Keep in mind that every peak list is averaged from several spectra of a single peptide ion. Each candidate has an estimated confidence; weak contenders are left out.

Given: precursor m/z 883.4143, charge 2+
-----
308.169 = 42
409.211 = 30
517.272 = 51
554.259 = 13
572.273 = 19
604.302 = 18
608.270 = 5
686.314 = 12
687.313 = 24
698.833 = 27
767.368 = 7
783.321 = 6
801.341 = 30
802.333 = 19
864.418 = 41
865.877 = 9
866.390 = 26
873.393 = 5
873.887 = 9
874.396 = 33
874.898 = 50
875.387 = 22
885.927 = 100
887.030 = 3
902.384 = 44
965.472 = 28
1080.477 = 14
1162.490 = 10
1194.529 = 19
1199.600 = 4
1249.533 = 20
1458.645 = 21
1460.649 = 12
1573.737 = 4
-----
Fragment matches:
- 517.272: y4
- 604.302: y5 +S
- 767.368: y6 +Y
- 864.418: y7 +P
- 965.472: y8 +T
- 1080.477: y9 +D
- 1194.529: y10 +N
- 1458.645: y12 +TY
- 308.169: b3 +GHI
- 409.211: b4 +T
- 572.273: b5 +Y
- 686.314: b6 +N
- 801.341: b7 +D
- 902.384: b8 +T
- 1162.490: b10 +PY
- 1249.533: b11 +S
- 554.259: b5-H2O
- 783.321: b7-H2O
- 874.396: p-H2O^2+
- 874.898: p-NH3^2+
- 802.333: b7 13C
- 875.387: p-NH3^2+ 13C
Best hit: GHITYNDTPYSPC(+57.02)LK
Estimated confidence: 99%
Modified residues: carbamidomethylation on C13
Calculated mass: 1764.8141 Da
Bonds covered: 9 of 14

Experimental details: Source species: Zea mays. The fragments were produced by CID.